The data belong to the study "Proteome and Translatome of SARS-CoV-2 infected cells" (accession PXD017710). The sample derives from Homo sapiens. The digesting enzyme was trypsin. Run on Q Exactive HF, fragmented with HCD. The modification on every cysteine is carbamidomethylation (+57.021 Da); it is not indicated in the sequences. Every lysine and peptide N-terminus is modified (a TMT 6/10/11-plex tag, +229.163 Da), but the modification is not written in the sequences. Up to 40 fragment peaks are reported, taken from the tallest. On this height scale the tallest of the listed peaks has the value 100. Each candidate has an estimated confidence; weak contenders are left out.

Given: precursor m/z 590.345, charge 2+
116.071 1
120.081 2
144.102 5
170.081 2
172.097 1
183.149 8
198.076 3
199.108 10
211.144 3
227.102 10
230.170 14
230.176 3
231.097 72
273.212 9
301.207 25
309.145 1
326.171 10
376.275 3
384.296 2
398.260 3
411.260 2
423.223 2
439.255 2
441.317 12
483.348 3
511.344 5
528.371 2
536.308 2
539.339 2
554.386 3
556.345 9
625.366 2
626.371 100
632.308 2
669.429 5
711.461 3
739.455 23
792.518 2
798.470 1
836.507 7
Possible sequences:
1) APLDIPIPD, 99%
Modifications: only the fixed ones
Matched intensity: 77%
Bond coverage: 7 of 8
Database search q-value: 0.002
Protein match: Proteasome activator complex subunit 2 (PSME2, Q9UL46)
Residues: 62-70
Precursor neutral mass: 1178.675 Da
Order not fixed by the main ion series: P8-D9
Identified fragments:
183.149,int PL-CO
211.144,int PL
230.170,tag ion
231.097,y_2
273.212,a_1
301.207,b_1
326.171,y_3-H2O
398.260,b_2
423.223,y_4-H2O
439.255,int PLDI
483.348,a_3
511.344,b_3
536.308,y_5-H2O
626.371,b_4
711.461,a_5
739.455,b_5
836.507,b_6